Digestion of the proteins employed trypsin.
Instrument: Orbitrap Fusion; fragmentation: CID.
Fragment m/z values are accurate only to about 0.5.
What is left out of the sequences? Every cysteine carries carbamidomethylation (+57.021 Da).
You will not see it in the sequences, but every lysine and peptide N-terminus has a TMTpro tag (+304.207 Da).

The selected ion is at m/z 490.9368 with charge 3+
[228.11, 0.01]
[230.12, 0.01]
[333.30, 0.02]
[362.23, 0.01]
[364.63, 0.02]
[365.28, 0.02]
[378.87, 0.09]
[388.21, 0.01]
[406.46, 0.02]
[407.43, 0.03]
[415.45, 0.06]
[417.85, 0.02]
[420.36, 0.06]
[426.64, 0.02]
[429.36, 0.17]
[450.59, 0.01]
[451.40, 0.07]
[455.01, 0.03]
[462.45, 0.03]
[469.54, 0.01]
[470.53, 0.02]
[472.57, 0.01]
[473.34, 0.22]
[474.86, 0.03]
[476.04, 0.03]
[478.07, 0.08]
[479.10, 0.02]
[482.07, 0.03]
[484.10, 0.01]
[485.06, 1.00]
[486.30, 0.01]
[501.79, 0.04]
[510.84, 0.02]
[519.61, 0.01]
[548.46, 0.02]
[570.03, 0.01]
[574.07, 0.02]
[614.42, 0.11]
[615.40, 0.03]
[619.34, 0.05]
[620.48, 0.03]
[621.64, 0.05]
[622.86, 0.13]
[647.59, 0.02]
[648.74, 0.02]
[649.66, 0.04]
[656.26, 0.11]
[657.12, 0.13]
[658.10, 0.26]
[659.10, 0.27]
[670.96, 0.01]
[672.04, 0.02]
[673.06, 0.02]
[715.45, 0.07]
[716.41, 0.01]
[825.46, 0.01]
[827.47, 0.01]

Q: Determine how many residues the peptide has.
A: 7 residues.

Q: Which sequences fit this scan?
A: GPCHTYK
Probability: 95%

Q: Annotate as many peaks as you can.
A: b4 2+ at 378.87 | b5 2+ at 429.36 | y1 at 451.40 | precursor-H2O 3+ at 485.06 | y2 at 614.42 | y2 13C at 615.40 | b3 at 619.34 | y3 at 715.45 | y3 13C at 716.41

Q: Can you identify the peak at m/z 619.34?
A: The ion at m/z 619.34 is b3, corresponding to the first 3 residues (GPC), charge 1+.

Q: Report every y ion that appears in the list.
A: y1, y2 and y3.

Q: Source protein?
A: Fibronectin type-III domain-containing protein 3A (FNDC3A, Q9Y2H6), residues 1003 to 1009.

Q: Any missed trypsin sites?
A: Missed sites: 0.